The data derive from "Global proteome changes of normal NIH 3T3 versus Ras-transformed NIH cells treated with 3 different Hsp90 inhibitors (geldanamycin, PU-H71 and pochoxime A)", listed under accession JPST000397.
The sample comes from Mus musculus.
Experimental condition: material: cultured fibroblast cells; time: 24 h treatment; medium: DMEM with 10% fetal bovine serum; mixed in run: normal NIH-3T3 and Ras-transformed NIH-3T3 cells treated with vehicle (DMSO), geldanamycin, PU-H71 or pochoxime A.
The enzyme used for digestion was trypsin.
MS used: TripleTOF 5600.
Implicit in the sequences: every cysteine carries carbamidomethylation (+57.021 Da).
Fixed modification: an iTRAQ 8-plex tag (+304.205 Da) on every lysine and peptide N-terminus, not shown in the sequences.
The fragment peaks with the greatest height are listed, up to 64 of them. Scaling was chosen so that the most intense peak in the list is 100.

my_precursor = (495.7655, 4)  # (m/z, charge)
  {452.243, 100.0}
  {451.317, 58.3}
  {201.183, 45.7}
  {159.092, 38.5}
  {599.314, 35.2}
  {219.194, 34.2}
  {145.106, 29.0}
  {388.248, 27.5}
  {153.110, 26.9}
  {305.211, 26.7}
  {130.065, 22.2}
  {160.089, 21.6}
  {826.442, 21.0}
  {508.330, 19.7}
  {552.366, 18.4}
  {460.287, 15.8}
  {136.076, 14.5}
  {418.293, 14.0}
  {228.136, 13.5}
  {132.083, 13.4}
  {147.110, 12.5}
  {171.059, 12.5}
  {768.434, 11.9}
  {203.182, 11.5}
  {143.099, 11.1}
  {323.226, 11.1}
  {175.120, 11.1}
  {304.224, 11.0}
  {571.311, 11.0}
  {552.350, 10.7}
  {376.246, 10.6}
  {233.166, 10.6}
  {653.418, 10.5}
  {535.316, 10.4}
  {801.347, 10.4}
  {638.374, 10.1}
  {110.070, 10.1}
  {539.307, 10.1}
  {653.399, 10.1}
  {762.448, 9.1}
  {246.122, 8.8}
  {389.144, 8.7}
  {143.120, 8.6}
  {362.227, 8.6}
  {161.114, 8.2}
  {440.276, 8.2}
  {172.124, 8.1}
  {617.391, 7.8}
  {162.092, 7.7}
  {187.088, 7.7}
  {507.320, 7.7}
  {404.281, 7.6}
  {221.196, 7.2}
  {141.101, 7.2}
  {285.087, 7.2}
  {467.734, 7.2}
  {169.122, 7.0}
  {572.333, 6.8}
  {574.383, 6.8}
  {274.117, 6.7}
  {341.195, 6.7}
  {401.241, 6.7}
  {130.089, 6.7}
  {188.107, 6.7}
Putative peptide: M(ox)FIGGLSWDTTK
Estimated probability: 90%
Modifications: oxidation on M1
Precursor error: -16.1 ppm
Matched intensity: 36%
Bonds covered: 7 of 11
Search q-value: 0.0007
From protein: Heterogeneous nuclear ribonucleoprotein D0 (Hnrnpd, Q60668)
Position in protein: 99-110
Interpreted peaks: 451.317 (y1 +K), 552.366 (y2 +T), 653.418 (y3 +T), 768.434 (y4 +D), 452.243 (b1 +M(ox)), 599.314 (b2 +F), 826.442 (b5 +IGG), 535.316 (b2-CH4SO), 762.448 (b5-CH4SO), 571.311 (a2), 389.144 (int. SWD), 159.092 (imm W), 305.211 (tag ion)